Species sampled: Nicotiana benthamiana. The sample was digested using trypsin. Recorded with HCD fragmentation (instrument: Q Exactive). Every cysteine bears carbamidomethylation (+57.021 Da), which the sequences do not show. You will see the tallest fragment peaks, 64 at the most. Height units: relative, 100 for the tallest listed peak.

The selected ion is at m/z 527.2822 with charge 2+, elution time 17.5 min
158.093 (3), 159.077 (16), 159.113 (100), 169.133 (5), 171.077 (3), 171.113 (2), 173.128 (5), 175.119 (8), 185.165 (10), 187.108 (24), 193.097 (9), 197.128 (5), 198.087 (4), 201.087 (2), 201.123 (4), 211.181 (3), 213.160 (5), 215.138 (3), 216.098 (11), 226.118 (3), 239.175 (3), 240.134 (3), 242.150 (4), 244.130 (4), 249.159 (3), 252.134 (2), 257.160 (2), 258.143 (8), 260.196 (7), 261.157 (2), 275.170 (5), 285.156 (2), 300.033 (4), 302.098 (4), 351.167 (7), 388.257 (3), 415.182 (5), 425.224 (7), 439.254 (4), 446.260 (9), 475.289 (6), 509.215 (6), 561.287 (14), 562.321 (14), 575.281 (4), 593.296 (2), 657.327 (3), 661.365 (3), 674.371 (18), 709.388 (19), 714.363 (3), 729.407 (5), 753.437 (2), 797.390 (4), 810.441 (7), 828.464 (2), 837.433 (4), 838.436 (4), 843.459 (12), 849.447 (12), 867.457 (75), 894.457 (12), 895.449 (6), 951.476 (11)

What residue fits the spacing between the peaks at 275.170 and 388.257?
The gap comes to 113.087. The residue that fits is leucine or isoleucine (L/I), residue mass 113.084.

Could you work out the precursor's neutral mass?
The expression (m/z − 1.00728) × 2 evaluates to 1052.550 Da.

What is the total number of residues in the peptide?
Peptide length = 10 residues.

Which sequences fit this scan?
SVGTFSSLQK (0.99)

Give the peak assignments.
- 275.170: y2
- 388.257: y3
- 475.289: y4
- 562.321: y5
- 709.388: y6
- 810.441: y7
- 867.457: y8
- 187.108: b2
- 244.130: b3
- 257.160: y2-H2O
- 258.143: y2-NH3
- 849.447: y8-H2O
- 425.224: y8-H2O++
- 226.118: b3-H2O
- 159.113: a2
- 159.077: internal GT
- 173.128: internal SL-CO
- 201.123: internal SL
- 242.150: internal LQ

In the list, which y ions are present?
y2, y3, y4, y5, y6, y7 and y8.

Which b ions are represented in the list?
b2 and b3.

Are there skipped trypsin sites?
No missed cleavages.